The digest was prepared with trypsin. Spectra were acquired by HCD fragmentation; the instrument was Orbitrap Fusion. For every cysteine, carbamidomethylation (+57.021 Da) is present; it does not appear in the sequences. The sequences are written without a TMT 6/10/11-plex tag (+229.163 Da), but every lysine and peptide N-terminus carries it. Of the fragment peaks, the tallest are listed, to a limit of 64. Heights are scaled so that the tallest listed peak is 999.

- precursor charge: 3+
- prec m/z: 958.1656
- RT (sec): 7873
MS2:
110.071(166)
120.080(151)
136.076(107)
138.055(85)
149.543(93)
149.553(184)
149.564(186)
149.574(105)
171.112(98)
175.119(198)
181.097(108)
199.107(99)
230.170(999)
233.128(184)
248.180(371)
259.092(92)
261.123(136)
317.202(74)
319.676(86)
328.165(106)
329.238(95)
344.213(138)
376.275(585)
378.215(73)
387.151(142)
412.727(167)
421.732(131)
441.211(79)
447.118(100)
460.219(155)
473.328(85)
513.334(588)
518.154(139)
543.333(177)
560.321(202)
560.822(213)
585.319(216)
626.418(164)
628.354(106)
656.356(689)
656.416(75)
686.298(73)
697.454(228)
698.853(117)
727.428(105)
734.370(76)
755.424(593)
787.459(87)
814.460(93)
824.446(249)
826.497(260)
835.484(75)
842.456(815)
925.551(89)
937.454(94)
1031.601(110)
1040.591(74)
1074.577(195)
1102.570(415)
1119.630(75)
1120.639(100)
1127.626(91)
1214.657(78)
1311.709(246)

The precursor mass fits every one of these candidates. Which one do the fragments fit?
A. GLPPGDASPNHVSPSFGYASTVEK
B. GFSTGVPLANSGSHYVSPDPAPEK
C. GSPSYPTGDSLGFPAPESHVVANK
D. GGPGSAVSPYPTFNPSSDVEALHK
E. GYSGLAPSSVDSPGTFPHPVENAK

D (GGPGSAVSPYPTFNPSSDVEALHK). b and y ions matched: 1 for A, 1 for B, 1 for C, 15 for D and 3 for E.

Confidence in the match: 0.99
Peak assignments: 376.275: y1+ +K; 513.334: y2+ +H; 626.418: y3+ +L; 697.454: y4+ +A; 826.497: y5+ +E; 1040.591: y7+ +DV; 1127.626: y8+ +S; 1214.657: y9+ +S; 1311.709: y10+ +P; 344.213: b2+ +GG; 585.319: b5+ +PGS; 656.356: b6+ +A; 755.424: b7+ +V; 842.456: b8+ +S; 1102.570: b10+ +PY; 824.446: b8-H2O+; 727.428: a7+; 814.460: a8+; 1074.577: a10+; 171.112: AV internal; 181.097: PT-H2O internal; 199.107: PT internal; 233.128: PY-CO internal; 261.123: PY internal; 387.151: PSSD internal; 460.219: PTFN internal; 110.071: imm H; 120.080: imm F; 136.076: imm Y; 230.170: whole tag